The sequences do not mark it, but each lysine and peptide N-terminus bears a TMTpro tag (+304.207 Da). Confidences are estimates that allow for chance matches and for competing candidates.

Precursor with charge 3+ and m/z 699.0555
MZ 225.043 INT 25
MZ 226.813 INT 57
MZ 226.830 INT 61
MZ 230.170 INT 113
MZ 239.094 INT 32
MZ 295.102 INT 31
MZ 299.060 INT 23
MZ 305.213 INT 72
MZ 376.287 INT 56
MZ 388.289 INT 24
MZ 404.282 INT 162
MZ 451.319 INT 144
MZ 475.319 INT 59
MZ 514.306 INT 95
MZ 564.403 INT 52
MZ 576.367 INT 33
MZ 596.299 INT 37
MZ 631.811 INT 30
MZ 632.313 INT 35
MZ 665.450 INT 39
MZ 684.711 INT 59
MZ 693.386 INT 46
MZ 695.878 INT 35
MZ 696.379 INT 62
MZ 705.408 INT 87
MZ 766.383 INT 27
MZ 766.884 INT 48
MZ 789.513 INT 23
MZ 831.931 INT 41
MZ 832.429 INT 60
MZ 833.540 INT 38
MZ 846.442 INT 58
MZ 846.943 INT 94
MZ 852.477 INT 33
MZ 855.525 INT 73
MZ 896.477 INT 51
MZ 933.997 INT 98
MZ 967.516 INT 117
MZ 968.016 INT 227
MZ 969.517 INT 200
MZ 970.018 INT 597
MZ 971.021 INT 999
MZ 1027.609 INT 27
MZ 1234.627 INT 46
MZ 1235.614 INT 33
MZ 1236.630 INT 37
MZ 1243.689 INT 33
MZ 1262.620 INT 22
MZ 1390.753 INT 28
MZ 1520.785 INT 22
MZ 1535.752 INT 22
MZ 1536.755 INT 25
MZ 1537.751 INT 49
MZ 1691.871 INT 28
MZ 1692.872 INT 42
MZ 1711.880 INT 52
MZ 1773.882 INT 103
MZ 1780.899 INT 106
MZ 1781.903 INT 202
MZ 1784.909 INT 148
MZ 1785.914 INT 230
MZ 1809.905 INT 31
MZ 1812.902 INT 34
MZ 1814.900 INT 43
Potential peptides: no reliable match

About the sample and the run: Enzymatic digestion was performed using trypsin. For these measurements the instrument was Orbitrap Fusion Lumos.